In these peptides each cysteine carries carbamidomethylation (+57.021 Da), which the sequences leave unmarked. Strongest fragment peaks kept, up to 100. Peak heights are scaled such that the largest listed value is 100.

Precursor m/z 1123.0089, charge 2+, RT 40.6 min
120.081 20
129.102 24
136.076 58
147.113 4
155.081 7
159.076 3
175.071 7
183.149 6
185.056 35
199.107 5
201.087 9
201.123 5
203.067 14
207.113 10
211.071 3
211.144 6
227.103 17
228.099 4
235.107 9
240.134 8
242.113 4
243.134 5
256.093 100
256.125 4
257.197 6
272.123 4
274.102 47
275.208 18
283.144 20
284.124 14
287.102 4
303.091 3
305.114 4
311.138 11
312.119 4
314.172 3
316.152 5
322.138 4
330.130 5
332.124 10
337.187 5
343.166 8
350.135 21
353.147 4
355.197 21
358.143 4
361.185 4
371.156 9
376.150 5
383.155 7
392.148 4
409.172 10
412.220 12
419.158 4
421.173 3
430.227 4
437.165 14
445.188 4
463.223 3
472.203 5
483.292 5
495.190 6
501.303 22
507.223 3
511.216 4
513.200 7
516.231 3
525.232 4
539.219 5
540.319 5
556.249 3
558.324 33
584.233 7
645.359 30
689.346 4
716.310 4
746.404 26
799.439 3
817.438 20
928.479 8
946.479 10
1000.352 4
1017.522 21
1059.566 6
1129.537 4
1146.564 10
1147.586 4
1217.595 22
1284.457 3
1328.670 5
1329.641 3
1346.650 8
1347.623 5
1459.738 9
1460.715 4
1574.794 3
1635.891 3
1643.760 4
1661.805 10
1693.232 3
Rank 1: DSAYFSDLEAEAEATSGPEKK
Estimated confidence: almost certain
Alternative assignments: nothing close
Mods: none; Formula: C96H145N23O39; Error: -1.7 ppm; Bonds covered: 17 of 20; Observed mass: 2244.003 Da; Residues the ladder does not order: D1-S2, S6-D7, P18-E19
Fragment ions: 147.113 is y1, 275.208 is y2, 501.303 is y4, 558.324 is y5, 645.359 is y6, 746.404 is y7, 817.438 is y8, 946.479 is y9, 1017.522 is y10, 1146.564 is y11, 1217.595 is y12, 1346.650 is y13, 1459.738 is y14, 1661.805 is y16, 203.067 is b2, 274.102 is b3, 437.165 is b4, 584.233 is b5, 129.102 is y1-18, 257.197 is y2-18, 483.292 is y4-18, 540.319 is y5-18, 799.439 is y8-18, 928.479 is y9-18, 1129.537 is y11-17, 1643.760 is y16-18, 185.056 is b2-18, 256.093 is b3-18, 419.158 is b4-18, 175.071 is a2, 409.172 is a4, 155.081 is internal GP, 159.076 is internal SA, 199.107 is internal PE-28, 201.087 is internal EA, 207.113 is internal AY-28, 227.103 is internal PE, 235.107 is internal AY, 242.113 is internal SGP, 243.134 is internal LE, 272.123 is internal AEA, 283.144 is internal YF-28, 284.124 is internal GPE, 311.138 is internal YF, 312.119 is internal EAE-18, 314.172 is internal LEA, 316.152 is internal SDL, 322.138 is internal SAY, 330.130 is internal EAE, 332.124 is internal FSD-18, 337.187 is internal PEK-18, 350.135 is internal FSD, 355.197 is internal PEK, 371.156 is internal SGPE, 412.220 is internal GPEK, 513.200 is internal YFSD, 120.081 is imm(F), 136.076 is imm(Y)

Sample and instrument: Sample conditions: run type: standard. Fragmented using HCD. Source: synthetic peptides.